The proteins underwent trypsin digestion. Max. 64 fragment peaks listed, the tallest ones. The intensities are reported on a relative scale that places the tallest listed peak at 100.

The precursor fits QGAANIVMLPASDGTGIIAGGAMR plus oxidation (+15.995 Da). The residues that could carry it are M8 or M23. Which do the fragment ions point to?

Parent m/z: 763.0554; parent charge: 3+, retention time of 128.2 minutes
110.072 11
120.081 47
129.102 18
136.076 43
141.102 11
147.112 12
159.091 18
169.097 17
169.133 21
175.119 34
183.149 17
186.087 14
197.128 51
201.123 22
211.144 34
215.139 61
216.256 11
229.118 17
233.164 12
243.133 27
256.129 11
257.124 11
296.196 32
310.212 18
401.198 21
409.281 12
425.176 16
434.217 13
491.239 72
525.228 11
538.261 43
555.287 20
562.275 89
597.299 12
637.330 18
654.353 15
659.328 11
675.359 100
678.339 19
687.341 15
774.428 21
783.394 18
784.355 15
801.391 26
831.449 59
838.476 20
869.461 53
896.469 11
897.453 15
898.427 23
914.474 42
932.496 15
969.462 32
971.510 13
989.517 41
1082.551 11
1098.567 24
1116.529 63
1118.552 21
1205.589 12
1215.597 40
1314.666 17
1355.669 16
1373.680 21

The site of modification is M8; the peptide is QGAANIVM(+15.99)LPASDGTGIIAGGAMR. The fragment evidence, y5+ at 491.239, y6+ at 562.275 and y7+ at 675.359, agrees with M8 but not with M23.

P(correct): 99%
Peak labels: 675.359 y7+, 562.275 y6+, 491.239 y5+, 538.261 b6-NH3+, 914.474 b9+, 175.119 y1+, 211.144 int(LP), 801.391 b8+, 1118.552 y12+, 1373.680 y15+, 555.287 b6+, 678.339 y15-H2O++, 637.330 b7-NH3+, 183.149 int(LP-CO), 169.097 int(PA), 425.176 b5-NH3+, 1355.669 y15-H2O+, 654.353 b7+, 897.453 b9-NH3+, 687.341 y15++, 186.087 b2+, 434.217 y4+, 1205.589 y13+, 256.129 int(PAS), 257.124 b3+, 141.102 int(PA-CO), 896.469 b9-H2O+